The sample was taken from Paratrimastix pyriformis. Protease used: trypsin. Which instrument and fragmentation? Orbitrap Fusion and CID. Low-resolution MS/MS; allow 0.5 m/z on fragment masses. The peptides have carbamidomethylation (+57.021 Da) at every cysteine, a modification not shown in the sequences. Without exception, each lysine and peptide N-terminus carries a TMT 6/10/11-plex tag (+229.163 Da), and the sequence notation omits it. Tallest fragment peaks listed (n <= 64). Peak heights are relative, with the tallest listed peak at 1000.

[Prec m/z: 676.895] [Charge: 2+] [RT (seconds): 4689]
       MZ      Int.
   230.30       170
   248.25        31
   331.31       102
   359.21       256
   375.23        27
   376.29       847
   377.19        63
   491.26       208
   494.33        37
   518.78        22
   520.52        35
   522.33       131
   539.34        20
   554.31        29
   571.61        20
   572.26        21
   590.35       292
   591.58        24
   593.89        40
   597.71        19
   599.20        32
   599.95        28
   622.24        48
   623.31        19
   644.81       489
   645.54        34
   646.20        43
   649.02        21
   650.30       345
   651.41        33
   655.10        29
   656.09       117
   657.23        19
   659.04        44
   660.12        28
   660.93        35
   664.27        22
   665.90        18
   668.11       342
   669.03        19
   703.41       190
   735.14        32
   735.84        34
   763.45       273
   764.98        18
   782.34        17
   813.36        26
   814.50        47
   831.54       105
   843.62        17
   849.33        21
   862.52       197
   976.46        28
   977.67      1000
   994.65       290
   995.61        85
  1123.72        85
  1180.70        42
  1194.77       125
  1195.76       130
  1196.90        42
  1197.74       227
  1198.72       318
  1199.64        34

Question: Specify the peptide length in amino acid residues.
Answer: Residues: 7.

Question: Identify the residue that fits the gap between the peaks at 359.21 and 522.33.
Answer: The gap is 163.12, which matches tyrosine (Y), residue mass 163.06.

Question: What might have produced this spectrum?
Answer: EYQIVDK
Reliability: 99%

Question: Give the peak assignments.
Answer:
  331.31 a1
  359.21 b1
  376.29 y1
  377.19 y1 M+1
  491.26 y2
  494.33 a2
  522.33 b2
  590.35 y3
  650.30 b3
  651.41 b3 M+1
  668.11 parent-H2O^2
  703.41 y4
  763.45 b4
  814.50 y5-NH3
  831.54 y5
  862.52 b5
  977.67 b6
  994.65 y6
  995.61 y6 M+1

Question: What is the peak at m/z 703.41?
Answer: What appears at m/z 703.41 is y4, namely the last 4 residues (IVDK), charge 1+.